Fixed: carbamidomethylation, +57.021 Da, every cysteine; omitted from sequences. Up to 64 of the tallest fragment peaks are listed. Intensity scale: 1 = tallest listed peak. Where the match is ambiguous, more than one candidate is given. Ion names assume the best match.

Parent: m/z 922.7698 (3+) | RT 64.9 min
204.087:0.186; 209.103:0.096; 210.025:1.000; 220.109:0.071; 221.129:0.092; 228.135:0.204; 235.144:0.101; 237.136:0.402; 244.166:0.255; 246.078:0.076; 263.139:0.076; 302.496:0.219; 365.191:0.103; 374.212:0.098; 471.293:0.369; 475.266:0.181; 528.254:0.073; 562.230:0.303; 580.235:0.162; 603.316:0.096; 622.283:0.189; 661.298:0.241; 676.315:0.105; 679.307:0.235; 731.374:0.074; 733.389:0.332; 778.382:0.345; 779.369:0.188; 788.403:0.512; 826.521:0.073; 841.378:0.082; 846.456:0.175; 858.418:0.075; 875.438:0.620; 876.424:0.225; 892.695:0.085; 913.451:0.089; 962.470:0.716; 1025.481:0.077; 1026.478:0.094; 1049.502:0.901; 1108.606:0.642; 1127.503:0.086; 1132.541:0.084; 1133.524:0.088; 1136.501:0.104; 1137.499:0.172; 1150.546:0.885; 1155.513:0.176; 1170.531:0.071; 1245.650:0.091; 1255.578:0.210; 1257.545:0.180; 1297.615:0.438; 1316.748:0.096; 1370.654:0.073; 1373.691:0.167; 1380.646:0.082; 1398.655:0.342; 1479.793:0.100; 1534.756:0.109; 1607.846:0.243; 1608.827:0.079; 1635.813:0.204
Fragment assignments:
- y_3, 374.212
- y_4, 475.266
- y_5, 603.316
- y_6, 731.374
- y_7, 788.403
- y_8, 875.438
- y_9, 962.470
- y_10, 1049.502
- y_11, 1150.546
- y_12, 1297.615
- y_13, 1398.655
- b_6, 622.283
- b_7, 679.307
- b_8, 778.382
- b_11, 1127.503
- b_13, 1255.578
- y_8-NH3, 858.418
- y_11-H2O, 1132.541
- y_11-NH3, 1133.524
- y_13-H2O, 1380.646
- b_7-H2O, 661.298
- b_14-NH3++, 676.315
- int(AGV), 228.135
Proposed peptide: SGKDYAGVFSDAGLTFTSSSGQQTAQR (99%)
Modified residues: none | Molecular formula: C117H180N34O44 | Monoisotopic mass: 2765.2893 Da | Measured neutral mass: 2765.288 Da | Cleavage: one end was not made by the enzyme | Residues whose order the peaks leave open: S1-A6, F9-D11, A12-G13, A25-R27

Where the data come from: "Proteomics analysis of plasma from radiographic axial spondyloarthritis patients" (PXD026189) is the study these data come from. The sample was sourced from Homo sapiens. Conditions of this sample: material: depleted plasma; treatment: adalimumab; clinical group: axial spondyloarthritis, non-responder. Proteins were subjected to digestion with trypsin. The peptides were measured on Q Exactive HF.